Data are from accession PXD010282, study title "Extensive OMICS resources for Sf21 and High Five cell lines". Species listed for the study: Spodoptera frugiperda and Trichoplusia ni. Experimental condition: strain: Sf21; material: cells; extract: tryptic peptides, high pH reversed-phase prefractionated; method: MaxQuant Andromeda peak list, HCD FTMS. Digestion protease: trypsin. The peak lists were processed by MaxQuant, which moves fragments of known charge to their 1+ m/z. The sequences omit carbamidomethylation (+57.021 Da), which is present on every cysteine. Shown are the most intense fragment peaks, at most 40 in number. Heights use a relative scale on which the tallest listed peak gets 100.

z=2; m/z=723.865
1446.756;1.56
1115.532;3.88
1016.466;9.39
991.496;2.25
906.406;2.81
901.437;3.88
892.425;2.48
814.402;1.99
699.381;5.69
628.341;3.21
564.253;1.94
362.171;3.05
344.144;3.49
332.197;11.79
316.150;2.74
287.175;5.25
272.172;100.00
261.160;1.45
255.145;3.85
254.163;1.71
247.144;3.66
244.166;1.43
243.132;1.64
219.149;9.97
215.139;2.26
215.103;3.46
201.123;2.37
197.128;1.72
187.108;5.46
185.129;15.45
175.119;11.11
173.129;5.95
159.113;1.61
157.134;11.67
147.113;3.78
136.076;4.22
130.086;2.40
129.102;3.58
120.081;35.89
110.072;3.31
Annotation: {"120.081": "imm. F", "157.134": "a2", "175.119": "y1", "185.129": "b2", "187.108": "internal VD-CO", "215.103": "internal VD", "219.149": "internal FV-CO", "247.144": "internal FV", "254.163": "y2-H2O", "255.145": "y2-NH3", "261.160": "internal LF", "272.172": "y2", "332.197": "b3", "362.171": "internal FVD", "628.341": "y6", "699.381": "y7", "814.402": "y8", "901.437": "y9", "1016.466": "y10", "1115.532": "y11"}
Candidate: ALFVDSDAGAIDPR
Posterior probability: 99%
Alternative assignments: none found
Modifications: none
Formula: C63H99N17O22
Source protein: 26S proteasome non-ATPase regulatory subunit 1 (LOC118267453, A0A2H1W0Q6)
Location: 115-128
Species: Spodoptera frugiperda
Order not shown by the fragments: A1-L2, G9-D12